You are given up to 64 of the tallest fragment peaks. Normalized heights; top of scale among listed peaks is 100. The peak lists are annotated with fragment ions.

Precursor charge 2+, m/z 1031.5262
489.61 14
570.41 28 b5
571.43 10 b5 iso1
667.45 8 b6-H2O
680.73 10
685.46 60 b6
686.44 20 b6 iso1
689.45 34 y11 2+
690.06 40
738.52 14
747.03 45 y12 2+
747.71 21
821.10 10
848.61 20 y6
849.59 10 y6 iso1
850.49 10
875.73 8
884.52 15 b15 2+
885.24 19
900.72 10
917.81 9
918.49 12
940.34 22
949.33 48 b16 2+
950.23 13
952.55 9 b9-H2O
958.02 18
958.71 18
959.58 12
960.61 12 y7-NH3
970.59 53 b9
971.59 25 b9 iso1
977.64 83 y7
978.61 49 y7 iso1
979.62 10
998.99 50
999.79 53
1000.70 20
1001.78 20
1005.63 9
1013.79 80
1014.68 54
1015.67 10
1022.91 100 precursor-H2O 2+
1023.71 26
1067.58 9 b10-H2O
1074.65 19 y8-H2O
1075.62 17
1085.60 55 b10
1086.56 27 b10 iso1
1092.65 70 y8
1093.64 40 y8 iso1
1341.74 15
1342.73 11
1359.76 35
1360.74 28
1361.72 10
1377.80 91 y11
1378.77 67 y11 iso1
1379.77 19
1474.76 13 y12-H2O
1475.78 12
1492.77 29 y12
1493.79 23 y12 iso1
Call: VKNLDDGIDDERLRKEF
ID confidence: 99%
Formula: C88H144N26O31; Precursor mass error: -5.4 ppm; Matched intensity: 59%; Bond coverage: 7 of 16; Protein's organism: Homo sapiens; Precursor neutral mass: 2061.038 Da

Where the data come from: Species sampled: Homo sapiens. GFP-trap immunoprecipitation of GFP-CELF1, SDS-PAGE gel excision (50-120 kDa), trypsin or chymotrypsin digestion; nano-LC C18 45 min gradient, Orbitrap Fusion Lumos DDA top 30, CID ion trap MS/MS; Mascot search with phospho and GlyGly modifications. Sample details: strain: MCF-10A; material: cells, GFP-CELF1 immunoprecipitate gel band; genotype: overexpression of GFP-tagged wild-type CELF1; extract: chymotrypsin digest. Digestion was done with chymotrypsin. Fragmentation was carried out by CID, with Orbitrap Fusion Lumos as the instrument. Fragments were measured at unit resolution, so match them within 0.5 m/z.